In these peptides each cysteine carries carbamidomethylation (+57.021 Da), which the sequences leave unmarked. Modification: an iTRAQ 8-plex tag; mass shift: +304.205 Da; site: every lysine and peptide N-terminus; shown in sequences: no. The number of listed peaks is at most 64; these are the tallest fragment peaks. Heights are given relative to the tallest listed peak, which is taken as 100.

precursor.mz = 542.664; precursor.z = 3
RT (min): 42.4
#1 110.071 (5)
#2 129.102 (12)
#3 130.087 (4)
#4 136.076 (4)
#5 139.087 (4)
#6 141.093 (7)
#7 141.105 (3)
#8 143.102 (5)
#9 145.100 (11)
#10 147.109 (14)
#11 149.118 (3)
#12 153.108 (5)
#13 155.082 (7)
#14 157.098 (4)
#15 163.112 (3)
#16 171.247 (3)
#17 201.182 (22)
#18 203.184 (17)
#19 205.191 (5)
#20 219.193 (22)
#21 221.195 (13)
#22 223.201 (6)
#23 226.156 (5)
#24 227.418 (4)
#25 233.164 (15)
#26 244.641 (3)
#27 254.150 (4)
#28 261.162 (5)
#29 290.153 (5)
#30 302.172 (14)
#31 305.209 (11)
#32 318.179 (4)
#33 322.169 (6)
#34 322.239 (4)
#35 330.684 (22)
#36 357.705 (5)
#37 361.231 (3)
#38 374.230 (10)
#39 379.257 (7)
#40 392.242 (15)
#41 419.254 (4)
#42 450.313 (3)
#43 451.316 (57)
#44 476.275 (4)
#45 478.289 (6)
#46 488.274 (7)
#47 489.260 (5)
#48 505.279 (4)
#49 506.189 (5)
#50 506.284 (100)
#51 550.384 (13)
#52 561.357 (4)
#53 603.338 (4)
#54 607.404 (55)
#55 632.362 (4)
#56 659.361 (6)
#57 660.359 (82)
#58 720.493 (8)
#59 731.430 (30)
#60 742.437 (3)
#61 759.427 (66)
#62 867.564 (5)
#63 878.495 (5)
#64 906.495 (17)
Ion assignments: {"129.102": "GV-CO internal", "155.082": "PG internal", "157.098": "GV internal", "254.150": "PGV internal", "305.209": "cleaved tag", "318.179": "FLG internal", "392.242": "b1", "451.316": "y1", "478.289": "a2", "488.274": "b2-H2O", "489.260": "b2-NH3", "506.284": "b2", "550.384": "y2", "603.338": "b3", "607.404": "y3", "632.362": "a4", "660.359": "b4", "720.493": "y4", "731.430": "a5", "759.427": "b5", "867.564": "y5", "878.495": "a6", "906.495": "b6"}
Shortlist:
1. SNPGVFLGVK: 99%
Theoretical neutral mass: 1624.9762 Da
Intensity explained: 64%
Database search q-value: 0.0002
Precursor neutral mass: 1624.970 Da
Order taken from the database: none

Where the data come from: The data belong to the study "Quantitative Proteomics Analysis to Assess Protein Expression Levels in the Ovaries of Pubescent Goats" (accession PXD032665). Species: Capra hircus. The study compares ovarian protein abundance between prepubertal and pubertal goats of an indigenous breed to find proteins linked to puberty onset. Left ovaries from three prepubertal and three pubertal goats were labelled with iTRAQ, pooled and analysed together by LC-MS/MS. The sample: strain: Anhui white goat; material: ovary; itraq mix: prepubertal and pubertal ovaries. Digestion protease: trypsin. Acquisition was done on Q Exactive HF.